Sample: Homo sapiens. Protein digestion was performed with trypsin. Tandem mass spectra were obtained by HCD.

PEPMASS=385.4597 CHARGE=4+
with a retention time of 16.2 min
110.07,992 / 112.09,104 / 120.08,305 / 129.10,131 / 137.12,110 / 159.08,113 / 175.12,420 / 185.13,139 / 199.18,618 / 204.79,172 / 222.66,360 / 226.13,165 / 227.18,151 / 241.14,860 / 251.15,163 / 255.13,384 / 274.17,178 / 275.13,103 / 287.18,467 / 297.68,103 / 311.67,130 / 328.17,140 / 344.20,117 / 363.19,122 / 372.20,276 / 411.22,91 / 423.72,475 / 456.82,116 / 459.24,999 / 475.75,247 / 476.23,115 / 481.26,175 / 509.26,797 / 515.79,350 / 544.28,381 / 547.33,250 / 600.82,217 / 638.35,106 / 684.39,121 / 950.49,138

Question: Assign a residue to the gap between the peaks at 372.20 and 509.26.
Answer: They sit 137.06 apart, and that matches histidine (H) (residue mass 137.06).

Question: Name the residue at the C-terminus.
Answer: R (arginine).

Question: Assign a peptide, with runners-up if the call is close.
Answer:
  SRGAHLASADELRR - 99%

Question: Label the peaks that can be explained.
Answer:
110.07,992 imm. H / 112.09,104 imm. R-NH3 / 120.08,305 unknown / 129.10,131 unknown / 137.12,110 unknown / 159.08,113 int(AS) / 175.12,420 y1 / 185.13,139 int(LA) / 199.18,618 unknown / 204.79,172 unknown / 222.66,360 y3 2+ / 226.13,165 b2-H2O / 227.18,151 unknown / 241.14,860 unknown / 251.15,163 int(HL) / 255.13,384 b5 2+ / 274.17,178 unknown / 275.13,103 unknown / 287.18,467 y4 2+ / 297.68,103 unknown / 311.67,130 b6 2+ / 328.17,140 unknown / 344.20,117 a4 / 363.19,122 unknown / 372.20,276 b4 / 411.22,91 unknown / 423.72,475 y7 2+ / 456.82,116 unknown / 459.24,999 y8 2+ / 475.75,247 unknown / 476.23,115 unknown / 481.26,175 a5 / 509.26,797 b5 / 515.79,350 y9 2+ / 544.28,381 unknown / 547.33,250 unknown / 600.82,217 unknown / 638.35,106 unknown / 684.39,121 unknown / 950.49,138 unknown

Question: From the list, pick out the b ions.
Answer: b4, b5 and b6.